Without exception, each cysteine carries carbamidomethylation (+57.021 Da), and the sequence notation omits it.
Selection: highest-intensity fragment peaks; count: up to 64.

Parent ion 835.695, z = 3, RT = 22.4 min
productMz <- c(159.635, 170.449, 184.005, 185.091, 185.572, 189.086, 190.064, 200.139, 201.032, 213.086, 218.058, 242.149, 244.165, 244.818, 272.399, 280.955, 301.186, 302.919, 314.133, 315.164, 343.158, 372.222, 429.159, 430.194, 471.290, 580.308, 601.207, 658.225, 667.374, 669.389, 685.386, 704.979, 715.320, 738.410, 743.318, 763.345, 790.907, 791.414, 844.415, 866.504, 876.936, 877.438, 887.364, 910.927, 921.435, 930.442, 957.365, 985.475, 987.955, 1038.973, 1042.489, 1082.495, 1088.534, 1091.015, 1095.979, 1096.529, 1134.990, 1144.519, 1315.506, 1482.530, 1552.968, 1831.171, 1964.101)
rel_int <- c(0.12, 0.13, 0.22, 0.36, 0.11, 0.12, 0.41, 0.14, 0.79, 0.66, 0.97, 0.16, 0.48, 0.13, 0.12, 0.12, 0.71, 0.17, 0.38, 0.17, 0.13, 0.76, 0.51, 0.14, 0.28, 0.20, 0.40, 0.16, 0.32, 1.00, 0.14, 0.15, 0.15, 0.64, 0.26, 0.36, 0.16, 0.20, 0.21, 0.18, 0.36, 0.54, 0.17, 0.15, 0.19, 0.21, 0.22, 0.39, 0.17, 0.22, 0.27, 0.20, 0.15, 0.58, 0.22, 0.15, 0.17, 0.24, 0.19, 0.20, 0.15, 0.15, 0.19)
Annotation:
- 244.17: y2 +PK
- 301.19: y3 +G
- 372.22: y4 +A
- 471.29: y5 +V
- 685.39: y7 +P[+15.9949]T
- 1088.53: y10 +DKC
- 844.42: y16^2
- 930.44: y18^2 +GD
- 987.96: y19^2 +D
- 1095.98: y21^2 +DT
- 1144.52: y22^2 +P
- 763.35: y22^3
- 218.06: b2 +GC
- 667.37: y7-H2O
- 921.44: y18-H2O^2
- 190.06: a2
- 242.15: int(GIA)
- 314.13: int(PDT)
- 315.16: int(ADK)
- 343.16: int(GDGI)
- 429.16: int(PDTD)
- 430.19: int(ADKD)
- 601.21: int(PDTDGD)
First choice: GCPDTDGDGIADKDDKCP[+15.9949]TVAGPK, 0.35

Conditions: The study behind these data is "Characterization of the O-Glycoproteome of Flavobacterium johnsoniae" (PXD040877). The analysed material came from Flavobacterium johnsoniae UW101. The sample: strain: UW101; material: soluble fraction; extract: SDS-PAGE gel bands, trypsin digest. The protease used was trypsin. The peptides were measured on Orbitrap Fusion Lumos.